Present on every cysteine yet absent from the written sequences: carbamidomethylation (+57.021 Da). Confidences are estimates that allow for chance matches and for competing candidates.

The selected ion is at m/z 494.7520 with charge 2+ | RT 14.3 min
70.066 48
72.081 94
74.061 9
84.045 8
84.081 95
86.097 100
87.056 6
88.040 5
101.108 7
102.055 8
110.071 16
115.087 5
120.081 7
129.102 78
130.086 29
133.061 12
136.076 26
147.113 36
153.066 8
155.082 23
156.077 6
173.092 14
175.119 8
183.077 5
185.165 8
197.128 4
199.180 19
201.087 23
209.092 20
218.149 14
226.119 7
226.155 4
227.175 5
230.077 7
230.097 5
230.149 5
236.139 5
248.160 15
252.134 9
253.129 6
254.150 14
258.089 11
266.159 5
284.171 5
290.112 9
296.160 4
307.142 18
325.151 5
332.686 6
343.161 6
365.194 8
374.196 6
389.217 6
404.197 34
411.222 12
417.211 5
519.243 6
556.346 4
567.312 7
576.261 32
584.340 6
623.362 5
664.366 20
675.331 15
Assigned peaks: 72.081 Imm-V | 84.045 Imm-E-H2O | 84.081 Imm-K-NH3 | 86.097 Imm-L/I | 101.108 Imm-K | 102.055 a1 | 129.102 y1-H2O | 130.086 y1-NH3 | 147.113 y1 | 173.092 a2 | 183.077 b2-H2O | 201.087 b2 | 218.149 y2 | 230.077 int(GN(+0.98)G) | 296.160 b3-H2O | 519.243 y5 | 576.261 y6 | 675.331 y7
Candidates, best first:
1) EALVGN(+0.98)GEAK (confidence 95%)
Modified residues: deamidation on N6 | Monoisotopic mass: 987.4873 Da | Error: +2.2 ppm | Matched intensity: 54% | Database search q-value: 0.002 | Protein: Nucleosome assembly protein (PF3D7_1203700, Q8I608) | Location: 84-93 | Observed mass: 987.489 Da | Residues the ladder does not order: E1-A2, N6-E8

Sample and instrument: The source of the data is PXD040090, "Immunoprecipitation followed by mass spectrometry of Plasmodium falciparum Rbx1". Sampled organism(s): Plasmodium falciparum 3D7. Conditions of this sample: genotype: episomal PfRbx1-myc expression; treatment: Myc-Trap immunoprecipitation; extract: anti-Myc immunoprecipitate eluate. For digestion, trypsin was used. Note that the data were acquired on Q Exactive HF with HCD fragmentation.